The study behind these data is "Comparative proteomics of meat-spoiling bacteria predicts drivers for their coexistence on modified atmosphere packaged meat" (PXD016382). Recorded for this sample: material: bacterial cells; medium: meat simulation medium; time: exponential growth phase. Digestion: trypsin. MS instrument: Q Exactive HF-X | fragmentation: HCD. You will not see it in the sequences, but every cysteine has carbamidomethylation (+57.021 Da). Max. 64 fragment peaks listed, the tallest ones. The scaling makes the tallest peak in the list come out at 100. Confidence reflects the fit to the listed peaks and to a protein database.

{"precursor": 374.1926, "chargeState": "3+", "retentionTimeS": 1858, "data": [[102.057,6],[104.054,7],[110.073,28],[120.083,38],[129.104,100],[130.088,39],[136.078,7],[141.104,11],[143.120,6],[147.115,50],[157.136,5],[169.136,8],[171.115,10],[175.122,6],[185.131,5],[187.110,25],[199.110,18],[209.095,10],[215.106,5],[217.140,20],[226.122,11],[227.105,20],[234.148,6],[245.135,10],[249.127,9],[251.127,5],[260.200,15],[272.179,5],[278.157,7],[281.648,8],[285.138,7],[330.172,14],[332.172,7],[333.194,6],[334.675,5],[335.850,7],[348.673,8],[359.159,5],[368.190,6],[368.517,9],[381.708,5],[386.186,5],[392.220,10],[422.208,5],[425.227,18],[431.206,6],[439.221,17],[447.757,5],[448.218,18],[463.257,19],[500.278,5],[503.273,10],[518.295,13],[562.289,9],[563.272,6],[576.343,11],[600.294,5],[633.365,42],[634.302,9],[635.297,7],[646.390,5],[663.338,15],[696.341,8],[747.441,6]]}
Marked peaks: 147.115 -> y1 +K | 278.157 -> y2 +M | 425.227 -> y3 +F | 562.289 -> y4 +H | 281.648 -> y4++ | 663.338 -> y5 +T | 332.172 -> y5++ | 381.708 -> y6++ +V | 439.221 -> y7++ +D | 503.273 -> y8++ +K | 335.850 -> y8+++ | 359.159 -> b3 +DKD | 696.341 -> b6 +VTH | 348.673 -> b6++ | 422.208 -> b7++ +F | 129.104 -> y1-H2O | 130.088 -> y1-NH3 | 226.122 -> b2-H2O | 227.105 -> b2-NH3 | 368.190 -> precursor-H2O+++ | 368.517 -> precursor-NH3+++ | 386.186 -> THF internal | 104.054 -> immonium M | 110.073 -> immonium H | 120.083 -> immonium F
Assignment: DKDVTHFMK
Confidence: high
PTMs: none
Chemical formula: C49H77N13O15S
Monoisotopic mass: 1119.5383 Da
Explained intensity: 53%
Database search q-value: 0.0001
Protein's organism: Carnobacterium maltaromaticum
Residues whose order the peaks leave open: none
Likely interfering peptide: LGLASASK (2+), giving 171.115 -> b2 | 234.148 -> y2 | 392.220 -> y4 | 463.257 -> y5 | 576.343 -> y6 | 633.365 -> y7